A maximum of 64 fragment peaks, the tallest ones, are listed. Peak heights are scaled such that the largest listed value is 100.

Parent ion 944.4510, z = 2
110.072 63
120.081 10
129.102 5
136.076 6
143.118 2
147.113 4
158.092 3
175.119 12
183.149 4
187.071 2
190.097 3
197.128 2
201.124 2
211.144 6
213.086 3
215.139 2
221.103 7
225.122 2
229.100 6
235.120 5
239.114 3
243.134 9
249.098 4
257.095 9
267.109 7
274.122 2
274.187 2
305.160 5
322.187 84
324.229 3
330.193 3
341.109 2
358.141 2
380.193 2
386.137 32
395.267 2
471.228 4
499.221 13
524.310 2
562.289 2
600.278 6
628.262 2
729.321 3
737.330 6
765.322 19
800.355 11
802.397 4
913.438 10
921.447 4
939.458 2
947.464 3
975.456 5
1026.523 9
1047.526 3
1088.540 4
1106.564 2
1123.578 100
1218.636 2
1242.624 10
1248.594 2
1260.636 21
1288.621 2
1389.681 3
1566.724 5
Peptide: C[Pyro-carbamidomethyl]IELEHPLLAEYDFR
Chance of being right: 75%
Neutral mass: 1886.887 Da
Identified fragments:
immonium H: 110.072
immonium F: 120.081
immonium Y: 136.076
y1-NH3: 158.092
y1: 175.119
internal PL-CO: 183.149
internal PL: 211.144
internal IE-CO: 215.139
internal IE-H2O: 225.122
a2: 229.100
internal HP: 235.120
internal EH-CO: 239.114
internal IE: 243.134
internal EH-H2O: 249.098
b2: 257.095
internal EH: 267.109
y2-NH3: 305.160
y2: 322.187
internal PLL: 324.229
a3: 358.141
internal LEH: 380.193
b3: 386.137
internal PLLA: 395.267
a4: 471.228
b4: 499.221
internal PLLAE: 524.310
y9++: 562.289
y4: 600.278
b5: 628.262
y5: 729.321
a6: 737.330
b6: 765.322
y6: 800.355
y7: 913.438
a8: 947.464
b8: 975.456
y8: 1026.523
b9: 1088.540
y9: 1123.578
y10-H2O: 1242.624
y10: 1260.636
b11: 1288.621
y11: 1389.681
b13: 1566.724

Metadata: The study's record names Spodoptera frugiperda and Trichoplusia ni. Protease: trypsin. Charge deconvolution was applied to those fragments whose charge was readable.